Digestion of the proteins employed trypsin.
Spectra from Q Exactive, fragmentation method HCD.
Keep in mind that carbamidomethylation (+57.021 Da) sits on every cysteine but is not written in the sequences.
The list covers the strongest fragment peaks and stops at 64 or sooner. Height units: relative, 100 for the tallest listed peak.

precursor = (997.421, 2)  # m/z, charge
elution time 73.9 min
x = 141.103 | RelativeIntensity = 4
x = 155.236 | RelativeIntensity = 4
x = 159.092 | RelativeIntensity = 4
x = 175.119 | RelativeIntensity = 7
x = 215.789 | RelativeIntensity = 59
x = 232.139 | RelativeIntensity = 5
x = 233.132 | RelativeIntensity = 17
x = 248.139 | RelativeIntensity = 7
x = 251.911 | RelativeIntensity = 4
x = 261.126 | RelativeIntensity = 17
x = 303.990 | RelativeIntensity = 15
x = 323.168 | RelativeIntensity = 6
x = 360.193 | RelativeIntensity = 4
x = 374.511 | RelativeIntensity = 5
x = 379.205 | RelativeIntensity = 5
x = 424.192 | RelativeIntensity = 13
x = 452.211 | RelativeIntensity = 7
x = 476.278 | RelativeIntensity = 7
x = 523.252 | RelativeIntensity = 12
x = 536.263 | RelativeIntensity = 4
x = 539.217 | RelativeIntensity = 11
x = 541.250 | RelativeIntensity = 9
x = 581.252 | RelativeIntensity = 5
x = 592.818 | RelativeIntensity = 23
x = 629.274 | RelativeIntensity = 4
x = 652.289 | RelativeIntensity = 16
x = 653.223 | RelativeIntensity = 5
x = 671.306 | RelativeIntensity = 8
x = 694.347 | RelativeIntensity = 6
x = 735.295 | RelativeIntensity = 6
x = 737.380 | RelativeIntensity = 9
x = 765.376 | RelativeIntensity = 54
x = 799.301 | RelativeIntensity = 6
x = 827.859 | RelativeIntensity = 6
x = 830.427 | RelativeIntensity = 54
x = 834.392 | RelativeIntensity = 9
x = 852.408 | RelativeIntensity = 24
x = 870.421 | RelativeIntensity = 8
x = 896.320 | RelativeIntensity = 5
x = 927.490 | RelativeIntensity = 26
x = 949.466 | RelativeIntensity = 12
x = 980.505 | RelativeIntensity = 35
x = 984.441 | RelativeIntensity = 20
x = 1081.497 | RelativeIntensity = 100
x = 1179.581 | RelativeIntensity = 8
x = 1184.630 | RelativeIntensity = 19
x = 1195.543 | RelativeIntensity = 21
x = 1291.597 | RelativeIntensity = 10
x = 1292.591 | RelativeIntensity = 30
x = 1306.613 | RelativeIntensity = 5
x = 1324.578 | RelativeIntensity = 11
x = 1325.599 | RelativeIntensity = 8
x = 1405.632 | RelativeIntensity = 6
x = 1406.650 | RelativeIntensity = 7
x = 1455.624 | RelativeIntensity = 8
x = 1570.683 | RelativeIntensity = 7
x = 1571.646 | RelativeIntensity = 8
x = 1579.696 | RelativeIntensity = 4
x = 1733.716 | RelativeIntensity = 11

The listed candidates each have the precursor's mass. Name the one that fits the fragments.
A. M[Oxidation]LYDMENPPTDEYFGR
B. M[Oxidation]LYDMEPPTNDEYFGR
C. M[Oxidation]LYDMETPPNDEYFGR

Pick A, M[Oxidation]LYDMENPPTDEYFGR.

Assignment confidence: 99%
Peak assignments:
* 1081.497 = y9
* 1195.543 = y10
* 984.441 = y8
* 233.132 = a2
* 261.126 = b2
* 424.192 = b3
* 1324.578 = y11
* 539.217 = b4
* 1733.716 = y14
* 541.250 = y9(2+)
* 671.306 = y5
* 1455.624 = y12
* 175.119 = y1
* 799.301 = b6
* 896.320 = b7-17
* 232.139 = y2
* 379.205 = y3
* 360.193 = b3-64